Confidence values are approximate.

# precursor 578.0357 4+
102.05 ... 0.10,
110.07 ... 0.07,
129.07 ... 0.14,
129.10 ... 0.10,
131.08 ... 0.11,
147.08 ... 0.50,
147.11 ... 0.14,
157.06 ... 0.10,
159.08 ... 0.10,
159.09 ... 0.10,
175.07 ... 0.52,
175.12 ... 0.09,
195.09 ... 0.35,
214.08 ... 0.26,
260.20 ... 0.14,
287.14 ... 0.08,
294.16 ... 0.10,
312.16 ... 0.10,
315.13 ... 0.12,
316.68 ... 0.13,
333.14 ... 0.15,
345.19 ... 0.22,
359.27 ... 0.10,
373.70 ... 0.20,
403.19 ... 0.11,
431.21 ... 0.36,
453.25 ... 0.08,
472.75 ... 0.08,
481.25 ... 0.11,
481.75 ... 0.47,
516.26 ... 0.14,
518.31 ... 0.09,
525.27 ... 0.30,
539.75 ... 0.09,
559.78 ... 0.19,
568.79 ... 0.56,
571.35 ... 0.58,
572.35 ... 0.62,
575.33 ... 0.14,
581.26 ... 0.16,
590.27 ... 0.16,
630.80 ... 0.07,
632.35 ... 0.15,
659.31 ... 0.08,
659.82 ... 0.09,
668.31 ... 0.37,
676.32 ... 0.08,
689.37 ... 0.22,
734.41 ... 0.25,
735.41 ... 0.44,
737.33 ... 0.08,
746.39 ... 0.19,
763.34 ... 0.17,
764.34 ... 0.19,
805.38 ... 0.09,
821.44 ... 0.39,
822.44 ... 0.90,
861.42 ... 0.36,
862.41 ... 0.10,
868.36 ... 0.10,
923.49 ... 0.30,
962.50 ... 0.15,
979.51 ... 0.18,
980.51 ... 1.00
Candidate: GHVNYPHWSTVGLN(+0.98)GGGGGTGKR
Estimated probability: 99%
Also possible: nothing close
Modified residues: deamidation on N14
Theoretical neutral mass: 2308.1097 Da
Cleavages seen: 14 of 22
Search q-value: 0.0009
From protein: alpha-L-fucosidase (Amuc_0392, B2UNB9)
Position in protein: 262-284
Stretches of unproven order: G1-H2, N4-P6, W8-S9, G12-L13, G19-K22
Assignments: [(110.07, "immonium H"), (159.09, "immonium W"), (175.12, "y1"), (195.09, "b2"), (294.16, "b3"), (316.68, "y7 2+"), (345.19, "y8 2+"), (373.70, "y9 2+"), (403.19, "b7 2+"), (431.21, "y10 2+"), (516.26, "y12 2+"), (518.31, "y5"), (539.75, "b9 2+"), (575.33, "y6"), (581.26, "b10-H2O 2+"), (590.27, "b10 2+"), (630.80, "b11-H2O 2+"), (632.35, "y7"), (659.31, "b12-H2O 2+"), (659.82, "b12-H2O 2+ isotope"), (668.31, "b6"), (689.37, "y8"), (746.39, "y9"), (805.38, "b7"), (861.42, "y10")]

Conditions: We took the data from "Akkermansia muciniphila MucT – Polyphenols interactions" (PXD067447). Organism: Akkermansia muciniphila ATCC BAA-835. The sample: strain: MucT (ATCC BAA-835); material: cells; medium: basal medium; treatment: vehicle control; time: 21 h. Cleaved with trypsin. The mass spectrometer used was Orbitrap Exploris 480, with HCD as the fragmentation method.